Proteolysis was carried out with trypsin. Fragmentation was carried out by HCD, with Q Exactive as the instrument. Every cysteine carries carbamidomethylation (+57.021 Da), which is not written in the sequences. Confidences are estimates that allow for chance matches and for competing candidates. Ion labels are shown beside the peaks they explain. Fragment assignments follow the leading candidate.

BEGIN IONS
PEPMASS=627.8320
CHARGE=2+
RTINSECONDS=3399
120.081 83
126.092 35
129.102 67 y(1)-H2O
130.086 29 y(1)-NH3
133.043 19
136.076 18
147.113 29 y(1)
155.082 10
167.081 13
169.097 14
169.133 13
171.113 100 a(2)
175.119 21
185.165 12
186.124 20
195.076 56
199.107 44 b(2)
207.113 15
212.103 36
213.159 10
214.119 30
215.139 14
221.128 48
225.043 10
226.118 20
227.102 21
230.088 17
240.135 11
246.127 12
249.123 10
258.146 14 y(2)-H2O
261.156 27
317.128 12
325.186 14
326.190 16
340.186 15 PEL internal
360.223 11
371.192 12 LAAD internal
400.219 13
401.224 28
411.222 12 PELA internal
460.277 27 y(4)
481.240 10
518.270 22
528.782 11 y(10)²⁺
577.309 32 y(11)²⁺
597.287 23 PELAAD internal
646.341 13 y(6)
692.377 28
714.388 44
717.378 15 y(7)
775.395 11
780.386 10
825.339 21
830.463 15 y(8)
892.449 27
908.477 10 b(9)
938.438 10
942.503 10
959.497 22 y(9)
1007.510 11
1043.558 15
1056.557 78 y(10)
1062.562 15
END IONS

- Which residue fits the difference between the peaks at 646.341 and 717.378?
  Observed 71.037, residue mass 71.037, matched to alanine (A).

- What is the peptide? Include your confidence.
  1) TPPELAADIAEK: 99%

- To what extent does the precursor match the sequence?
  -0.7 ppm, based on a calculated m/z of 627.8324.

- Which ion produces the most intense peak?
  The peak at m/z 171.113 is the ion a(2), which here means the first 2 residues (TP), charge 1+, minus CO.

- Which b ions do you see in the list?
  b2 and b9.

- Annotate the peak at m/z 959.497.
  The peak at m/z 959.497 is assigned to y(9), which represents the last 9 residues (ELAADIAEK), charge 1+.